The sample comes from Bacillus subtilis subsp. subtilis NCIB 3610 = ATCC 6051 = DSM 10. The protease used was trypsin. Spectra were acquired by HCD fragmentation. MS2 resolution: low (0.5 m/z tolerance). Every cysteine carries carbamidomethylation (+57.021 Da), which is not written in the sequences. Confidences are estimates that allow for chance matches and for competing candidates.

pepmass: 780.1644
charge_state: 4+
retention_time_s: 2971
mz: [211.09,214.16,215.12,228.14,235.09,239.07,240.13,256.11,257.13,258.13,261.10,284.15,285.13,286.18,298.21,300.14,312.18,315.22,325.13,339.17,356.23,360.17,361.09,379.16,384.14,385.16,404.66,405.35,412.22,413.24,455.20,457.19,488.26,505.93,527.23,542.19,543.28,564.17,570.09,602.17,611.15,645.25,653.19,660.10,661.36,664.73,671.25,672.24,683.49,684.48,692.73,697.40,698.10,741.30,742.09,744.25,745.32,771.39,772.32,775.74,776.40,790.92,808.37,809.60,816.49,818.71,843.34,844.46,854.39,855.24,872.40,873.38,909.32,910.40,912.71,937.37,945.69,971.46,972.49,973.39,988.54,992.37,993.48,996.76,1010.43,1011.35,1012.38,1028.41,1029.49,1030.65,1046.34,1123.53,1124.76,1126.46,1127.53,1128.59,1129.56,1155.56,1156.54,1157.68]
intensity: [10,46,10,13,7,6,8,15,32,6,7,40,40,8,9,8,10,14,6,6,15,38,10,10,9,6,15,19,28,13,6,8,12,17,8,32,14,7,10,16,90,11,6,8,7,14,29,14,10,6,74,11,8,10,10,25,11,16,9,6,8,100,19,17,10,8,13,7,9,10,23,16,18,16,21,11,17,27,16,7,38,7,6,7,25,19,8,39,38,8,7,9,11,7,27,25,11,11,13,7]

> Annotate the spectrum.
- 214.16: b3
- 257.13: a4
- 379.16: y3
- 384.14: b5
- 404.66: y6 2+
- 455.20: y7 2+
- 457.19: b9 2+
- 542.19: y4
- 543.28: y4 M+1
- 653.19: y5-H2O
- 671.25: y5
- 672.24: y5 M+1
- 808.37: y6
- 818.71: b15 2+
- 854.39: y14 2+
- 909.32: y7
- 992.37: y8-H2O
- 1010.43: y8
- 1011.35: y8 M+1
- 1028.41: b10
- 1123.53: y9
- 1127.53: b11
- 1155.56: b21 2+

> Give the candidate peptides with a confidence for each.
GVGAVYIRPDVPWKPVYPLTTHEYGFR
How sure: 0.99
Other contenders: n/a